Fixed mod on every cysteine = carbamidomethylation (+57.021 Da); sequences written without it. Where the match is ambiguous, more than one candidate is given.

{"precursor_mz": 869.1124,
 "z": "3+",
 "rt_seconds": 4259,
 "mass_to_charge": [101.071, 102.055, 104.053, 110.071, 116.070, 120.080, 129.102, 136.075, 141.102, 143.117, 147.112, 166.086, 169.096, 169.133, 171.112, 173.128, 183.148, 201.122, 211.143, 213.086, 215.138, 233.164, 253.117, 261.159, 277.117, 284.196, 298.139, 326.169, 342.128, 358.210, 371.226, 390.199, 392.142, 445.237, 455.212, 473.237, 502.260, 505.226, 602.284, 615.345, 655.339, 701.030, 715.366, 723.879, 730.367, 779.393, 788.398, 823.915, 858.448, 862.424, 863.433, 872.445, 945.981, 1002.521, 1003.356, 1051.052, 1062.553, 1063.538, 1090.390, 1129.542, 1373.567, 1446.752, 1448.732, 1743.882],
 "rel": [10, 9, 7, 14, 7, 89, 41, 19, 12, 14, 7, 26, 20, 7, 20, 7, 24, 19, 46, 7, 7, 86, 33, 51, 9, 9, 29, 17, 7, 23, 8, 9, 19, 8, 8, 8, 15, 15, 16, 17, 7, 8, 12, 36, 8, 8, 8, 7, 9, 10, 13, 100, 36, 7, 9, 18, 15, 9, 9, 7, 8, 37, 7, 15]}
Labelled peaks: 147.112 -> y1 +K, 445.237 -> y4 +PNS, 502.260 -> y5 +G, 615.345 -> y6 +L, 730.367 -> y7 +D, 1062.553 -> y10 +GFK, 1446.752 -> y14, 723.879 -> y14++, 788.398 -> y15++ +E, 823.915 -> y16++ +A, 1743.882 -> y17 +P, 872.445 -> y17++, 945.981 -> y18++ +F, 1002.521 -> y19++ +L, 1051.052 -> y20++ +P, 261.159 -> b2 +LF, 390.199 -> b3 +E, 505.226 -> b4 +D, 602.284 -> b5 +P, 715.366 -> b6 +L, 862.424 -> b7 +F, 129.102 -> y1-H2O, 166.086 -> y3-NH3++, 779.393 -> y15-H2O++, 233.164 -> a2, 863.433 -> precursor-NH3+++, 141.102 -> PA-CO internal, 143.117 -> LG-CO internal, 169.096 -> PA internal, 171.112 -> LG internal, 173.128 -> SL-CO internal, 183.148 -> PL-CO internal, 201.122 -> SL internal, 211.143 -> PL internal, 213.086 -> DP internal, 277.117 -> FE internal, 298.139 -> PAE internal, 326.169 -> DPL internal, 342.128 -> EDP internal, 358.210 -> PLF internal, 392.142 -> FED internal, 455.212 -> EDPL internal, 473.237 -> DPLF internal, 655.339 -> PLFPAE internal, 102.055 -> Imm-E, 120.080 -> Imm-F
Possible sequences:
* LFEDPLFPAEPSSLGFKDLGPNSK (99%)
Modified residues: none
Elemental formula: C121H181N27O37
Calculated mass: 2604.3112 Da
Precursor error: +1.6 ppm
Source protein: Calpain-11 (CAPN11, Q9UMQ6)
Protein positions: 79-102
Taxon: Homo sapiens
Precursor neutral mass: 2604.315 Da
Stretches of unproven order: L1-F2, P11-L14, G15-K17, P21-S23

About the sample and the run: Sample: Homo sapiens. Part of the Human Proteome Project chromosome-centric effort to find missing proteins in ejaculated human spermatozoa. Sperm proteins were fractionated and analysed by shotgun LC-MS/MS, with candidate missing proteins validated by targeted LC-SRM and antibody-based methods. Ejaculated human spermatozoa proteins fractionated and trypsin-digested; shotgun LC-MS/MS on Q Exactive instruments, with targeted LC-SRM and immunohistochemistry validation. Recorded for this sample: material: ejaculated spermatozoa. These are HCD spectra.